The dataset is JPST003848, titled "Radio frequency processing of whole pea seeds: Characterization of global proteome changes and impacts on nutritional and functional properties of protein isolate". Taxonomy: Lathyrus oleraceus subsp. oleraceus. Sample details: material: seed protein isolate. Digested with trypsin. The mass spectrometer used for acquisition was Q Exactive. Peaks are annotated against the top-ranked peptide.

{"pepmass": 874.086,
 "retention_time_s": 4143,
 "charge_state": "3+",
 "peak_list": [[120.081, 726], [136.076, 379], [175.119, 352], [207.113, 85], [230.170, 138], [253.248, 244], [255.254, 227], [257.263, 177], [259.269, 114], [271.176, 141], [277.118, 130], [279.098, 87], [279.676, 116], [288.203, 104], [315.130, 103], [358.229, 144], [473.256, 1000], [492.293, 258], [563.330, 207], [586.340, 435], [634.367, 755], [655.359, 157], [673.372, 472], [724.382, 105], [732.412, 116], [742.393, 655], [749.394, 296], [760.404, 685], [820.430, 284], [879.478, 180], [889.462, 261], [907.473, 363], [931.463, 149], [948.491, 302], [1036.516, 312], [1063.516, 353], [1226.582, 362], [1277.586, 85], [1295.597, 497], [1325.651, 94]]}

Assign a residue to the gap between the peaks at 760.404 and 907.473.
Taking the difference yields 147.069, in agreement with phenylalanine (F), residue mass 147.068.

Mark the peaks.
175.12: y1
288.20: y2
492.29: y4
563.33: y5
634.37: y6
749.39: y7
820.43: y8
948.49: y9
1063.52: y10
1226.58: y11
1325.65: y12
358.23: b1
473.26: b2
586.34: b3
673.37: b4
760.40: b5
907.47: b6
1036.52: b7
1295.60: b10
271.18: y2-NH3
931.46: y9-NH3
655.36: b4-H2O
742.39: b5-H2O
889.46: b6-H2O
1277.59: b10-H2O
732.41: a5
879.48: a6
277.12: internal FE
279.10: internal YD
315.13: internal DQA
120.08: F immonium
136.08: Y immonium
230.17: whole tag

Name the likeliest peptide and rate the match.
[TMT6plex]-QDISSFEGSDVYDQADAAGFIR [firm]

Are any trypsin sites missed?
None.

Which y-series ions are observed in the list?
y1, y2, y4, y5, y6, y7, y8, y9, y10, y11 and y12.

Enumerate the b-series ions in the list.
b1, b2, b3, b4, b5, b6, b7 and b10.